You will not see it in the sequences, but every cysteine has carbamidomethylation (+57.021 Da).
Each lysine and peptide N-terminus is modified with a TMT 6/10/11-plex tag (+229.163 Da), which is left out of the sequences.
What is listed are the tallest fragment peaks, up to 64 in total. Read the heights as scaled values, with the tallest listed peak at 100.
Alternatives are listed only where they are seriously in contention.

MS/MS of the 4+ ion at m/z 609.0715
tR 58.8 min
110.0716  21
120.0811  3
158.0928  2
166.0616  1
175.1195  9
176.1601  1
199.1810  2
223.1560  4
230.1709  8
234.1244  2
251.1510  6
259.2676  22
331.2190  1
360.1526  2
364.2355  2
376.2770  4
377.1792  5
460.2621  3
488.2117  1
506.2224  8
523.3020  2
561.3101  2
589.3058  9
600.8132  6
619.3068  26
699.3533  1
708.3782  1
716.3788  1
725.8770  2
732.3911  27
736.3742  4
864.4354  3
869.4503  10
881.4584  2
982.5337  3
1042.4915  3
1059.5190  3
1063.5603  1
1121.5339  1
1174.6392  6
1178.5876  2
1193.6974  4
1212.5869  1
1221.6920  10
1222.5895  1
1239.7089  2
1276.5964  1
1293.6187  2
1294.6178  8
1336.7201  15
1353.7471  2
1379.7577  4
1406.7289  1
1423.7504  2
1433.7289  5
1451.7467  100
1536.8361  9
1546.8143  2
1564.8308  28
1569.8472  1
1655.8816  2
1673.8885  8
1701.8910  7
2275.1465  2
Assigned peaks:
b8: 1451.75
b9: 1564.83
y6: 732.39
y5: 619.31
immonium H: 110.07
b7: 1336.72
y7: 869.45
b6: 1221.69
y1: 175.12
a9: 1536.84
b3: 589.31
a10: 1673.89
y4: 506.22
whole tag: 230.17
b10: 1701.89
internal-LH: 251.15
b8-H2O: 1433.73
y3: 377.18
internal-LH-CO: 223.16
b4: 736.37
a6: 1193.70
b2: 460.26
b5: 864.44
immonium F: 120.08
y8: 982.53
a8: 1423.75
y3-NH3: 360.15
b9-H2O: 1546.81
internal-LHL: 364.24
y1-NH3: 158.09
a3: 561.31
y10: 1212.59
a4: 708.38
b1: 331.22
y11: 1569.85
internal-QKN[+0.9840]D: 716.38
y4-H2O: 488.21
b14-H2O++: 1063.56
Candidate: TEEFQKN[+0.9840]DLHLLESDR
Confidence in the match: 0.98
Elemental formula: C100[13C]8H171N25[15N]2O36
Matched intensity: 81%
Cleavages seen: 14 of 15
Source protein: Putative NAD(P)H nitroreductase YfkO (yfkO, O34475)
Species: Bacillus subtilis
Neutral mass: 2432.257 Da

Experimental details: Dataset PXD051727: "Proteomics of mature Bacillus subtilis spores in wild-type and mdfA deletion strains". Organism(s): Bacillus subtilis PY79. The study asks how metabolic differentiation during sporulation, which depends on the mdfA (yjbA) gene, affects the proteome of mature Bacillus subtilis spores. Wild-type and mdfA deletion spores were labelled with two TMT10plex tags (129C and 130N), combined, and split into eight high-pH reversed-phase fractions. Sample conditions: strain: PY79; material: mature spores; extract: high pH reversed-phase peptide fraction; fraction: 1. Proteins were proteolysed with trypsin. Measurements were performed with Orbitrap Fusion as the instrument.